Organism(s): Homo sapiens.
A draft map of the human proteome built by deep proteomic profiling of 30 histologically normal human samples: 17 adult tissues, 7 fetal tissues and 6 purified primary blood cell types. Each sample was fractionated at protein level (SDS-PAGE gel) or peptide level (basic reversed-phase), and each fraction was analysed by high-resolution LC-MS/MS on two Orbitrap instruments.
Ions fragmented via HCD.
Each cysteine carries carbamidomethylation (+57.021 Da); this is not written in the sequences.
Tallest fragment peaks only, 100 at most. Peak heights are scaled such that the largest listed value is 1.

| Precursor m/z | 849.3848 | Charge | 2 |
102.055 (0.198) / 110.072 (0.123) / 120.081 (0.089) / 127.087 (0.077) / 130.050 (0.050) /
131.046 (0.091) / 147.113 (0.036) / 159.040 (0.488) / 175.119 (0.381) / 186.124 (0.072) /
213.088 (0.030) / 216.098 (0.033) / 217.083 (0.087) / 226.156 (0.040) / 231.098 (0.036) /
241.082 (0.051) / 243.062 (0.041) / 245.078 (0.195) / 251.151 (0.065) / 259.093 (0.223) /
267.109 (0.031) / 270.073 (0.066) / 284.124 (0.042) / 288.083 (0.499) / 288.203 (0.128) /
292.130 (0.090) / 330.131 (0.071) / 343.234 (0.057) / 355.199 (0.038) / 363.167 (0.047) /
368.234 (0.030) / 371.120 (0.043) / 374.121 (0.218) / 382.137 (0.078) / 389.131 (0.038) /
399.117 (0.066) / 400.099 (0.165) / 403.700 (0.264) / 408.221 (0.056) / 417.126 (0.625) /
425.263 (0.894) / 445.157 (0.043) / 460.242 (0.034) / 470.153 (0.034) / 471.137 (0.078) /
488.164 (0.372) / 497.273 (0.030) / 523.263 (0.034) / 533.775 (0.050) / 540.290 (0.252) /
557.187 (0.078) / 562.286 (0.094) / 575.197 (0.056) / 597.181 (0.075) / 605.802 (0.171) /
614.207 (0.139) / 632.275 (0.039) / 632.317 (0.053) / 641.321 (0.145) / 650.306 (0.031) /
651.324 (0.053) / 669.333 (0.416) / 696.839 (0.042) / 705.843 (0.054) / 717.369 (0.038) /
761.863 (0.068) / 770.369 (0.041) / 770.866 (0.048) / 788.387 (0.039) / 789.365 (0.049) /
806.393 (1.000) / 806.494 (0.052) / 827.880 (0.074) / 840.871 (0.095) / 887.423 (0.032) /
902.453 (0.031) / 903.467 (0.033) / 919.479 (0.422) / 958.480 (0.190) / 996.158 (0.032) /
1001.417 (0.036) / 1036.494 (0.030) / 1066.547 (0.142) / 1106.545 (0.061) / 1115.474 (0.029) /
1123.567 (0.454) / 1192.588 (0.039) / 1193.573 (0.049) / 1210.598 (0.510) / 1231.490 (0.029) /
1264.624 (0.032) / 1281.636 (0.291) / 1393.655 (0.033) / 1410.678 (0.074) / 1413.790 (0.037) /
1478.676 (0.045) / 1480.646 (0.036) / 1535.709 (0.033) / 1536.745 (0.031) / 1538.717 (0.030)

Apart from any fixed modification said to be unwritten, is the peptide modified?
Yes: carbamylation on the N-terminus.

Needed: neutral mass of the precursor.
1696.755 Da, i.e. (m/z − 1.00728) × 2.

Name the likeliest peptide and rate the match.
(carb)-DEEASGFIHEDHLR - almost certain

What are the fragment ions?
m/z 102.055: Imm-E
m/z 110.072: Imm-H
m/z 120.081: Imm-F
m/z 131.046: a1
m/z 159.040: b1
m/z 175.119: y1
m/z 216.098: int(ASG)
m/z 217.083: int(ED-CO)
m/z 231.098: int(EE-CO)
m/z 241.082: int(EE-H2O)
m/z 245.078: int(ED)
m/z 251.151: int(IH)
m/z 259.093: int(EE)
m/z 267.109: int(HE)
m/z 270.073: b2-H2O
m/z 288.083: b2
m/z 288.203: y2
m/z 292.130: int(SGF)
m/z 330.131: int(EEA)
m/z 363.167: int(ASGF)
m/z 382.137: int(HED)
m/z 389.131: a3
m/z 399.117: b3-H2O
m/z 417.126: b3
m/z 425.263: y3
m/z 460.242: y7 2+
m/z 470.153: b4-H2O
m/z 488.164: b4
m/z 523.263: y4-NH3
m/z 533.775: y8 2+
m/z 540.290: y4
m/z 557.187: b5-H2O
m/z 562.286: y9 2+
m/z 575.197: b5
m/z 605.802: y10 2+
m/z 614.207: b6-H2O
m/z 632.317: y11-H2O 2+
m/z 641.321: y11 2+
m/z 651.324: y5-H2O
m/z 669.333: y5
m/z 696.839: y12-H2O 2+
m/z 705.843: y12 2+
m/z 770.369: y13 2+
m/z 770.866: y13 2+ iso1
m/z 788.387: y6-H2O
m/z 789.365: y6-NH3
m/z 806.393: y6
m/z 840.871: precursor-NH3 2+
m/z 902.453: y7-NH3
m/z 919.479: y7
m/z 1066.547: y8
m/z 1106.545: y9-NH3
m/z 1123.567: y9
m/z 1192.588: y10-H2O
m/z 1193.573: y10-NH3
m/z 1210.598: y10
m/z 1281.636: y11
m/z 1393.655: y12-NH3
m/z 1410.678: y12

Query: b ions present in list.
b1, b2, b3, b4 and b5.

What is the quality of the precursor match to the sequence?
We calculate m/z 849.3793, so the error is +6.4 ppm.

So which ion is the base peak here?
The signal at m/z 806.393 corresponds to y6, namely the last 6 residues (HEDHLR), charge 1+.